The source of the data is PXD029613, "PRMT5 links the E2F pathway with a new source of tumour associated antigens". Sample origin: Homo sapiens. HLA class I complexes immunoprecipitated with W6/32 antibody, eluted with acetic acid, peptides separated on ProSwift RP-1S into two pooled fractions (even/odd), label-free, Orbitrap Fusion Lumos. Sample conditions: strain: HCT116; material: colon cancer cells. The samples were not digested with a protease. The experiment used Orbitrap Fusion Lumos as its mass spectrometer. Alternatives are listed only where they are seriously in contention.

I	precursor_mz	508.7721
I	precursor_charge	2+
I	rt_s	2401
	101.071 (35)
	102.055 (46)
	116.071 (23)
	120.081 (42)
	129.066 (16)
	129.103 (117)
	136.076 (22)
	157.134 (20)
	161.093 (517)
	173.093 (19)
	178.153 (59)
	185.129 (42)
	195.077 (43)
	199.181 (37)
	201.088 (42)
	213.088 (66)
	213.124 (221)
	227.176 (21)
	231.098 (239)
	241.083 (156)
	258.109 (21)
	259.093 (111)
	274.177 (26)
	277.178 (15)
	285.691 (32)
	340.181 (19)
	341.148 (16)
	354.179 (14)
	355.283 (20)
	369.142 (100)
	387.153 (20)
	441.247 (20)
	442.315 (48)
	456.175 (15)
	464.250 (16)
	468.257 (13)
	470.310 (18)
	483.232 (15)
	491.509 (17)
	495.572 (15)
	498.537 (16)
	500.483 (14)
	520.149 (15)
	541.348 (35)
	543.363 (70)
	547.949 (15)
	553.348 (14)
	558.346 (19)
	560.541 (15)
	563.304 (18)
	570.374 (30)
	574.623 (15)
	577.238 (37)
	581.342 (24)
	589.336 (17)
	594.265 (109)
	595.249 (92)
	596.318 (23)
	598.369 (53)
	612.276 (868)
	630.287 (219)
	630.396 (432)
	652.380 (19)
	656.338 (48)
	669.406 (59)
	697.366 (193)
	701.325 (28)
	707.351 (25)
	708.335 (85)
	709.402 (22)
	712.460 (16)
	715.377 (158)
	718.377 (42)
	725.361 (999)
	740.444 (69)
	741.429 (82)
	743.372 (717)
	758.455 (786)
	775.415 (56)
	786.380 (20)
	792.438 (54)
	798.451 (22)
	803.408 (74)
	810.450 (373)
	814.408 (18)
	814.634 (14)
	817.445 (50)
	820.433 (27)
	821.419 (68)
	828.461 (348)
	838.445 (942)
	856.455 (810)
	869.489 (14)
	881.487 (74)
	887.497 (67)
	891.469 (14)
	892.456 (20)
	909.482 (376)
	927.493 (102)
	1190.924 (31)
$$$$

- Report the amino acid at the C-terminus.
  Alanine, i.e. A.

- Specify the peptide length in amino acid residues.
  It has 9 residues.

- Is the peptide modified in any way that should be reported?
  No, there is none to report.

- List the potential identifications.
  EEQSRLIAA
Certainty: high

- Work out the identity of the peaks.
  m/z 161.093: y2
m/z 274.177: y3
m/z 543.363: y5
m/z 630.396: y6
m/z 758.455: y7
m/z 887.497: y8
m/z 259.093: b2
m/z 387.153: b3
m/z 630.287: b5
m/z 743.372: b6
m/z 856.455: b7
m/z 927.493: b8
m/z 464.250: b8++
m/z 740.444: y7-H2O
m/z 741.429: y7-NH3
m/z 869.489: y8-H2O
m/z 241.083: b2-H2O
m/z 369.142: b3-H2O
m/z 456.175: b4-H2O
m/z 612.276: b5-H2O
m/z 725.361: b6-H2O
m/z 838.445: b7-H2O
m/z 909.482: b8-H2O
m/z 102.055: a1
m/z 231.098: a2
m/z 715.377: a6
m/z 828.461: a7
m/z 157.134: IA-CO internal
m/z 185.129: IA internal
m/z 199.181: LI-CO internal
m/z 227.176: LI internal
m/z 258.109: EQ internal
m/z 470.310: SRLI internal
m/z 101.071: immonium Q

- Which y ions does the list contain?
  y2, y3, y5, y6, y7 and y8.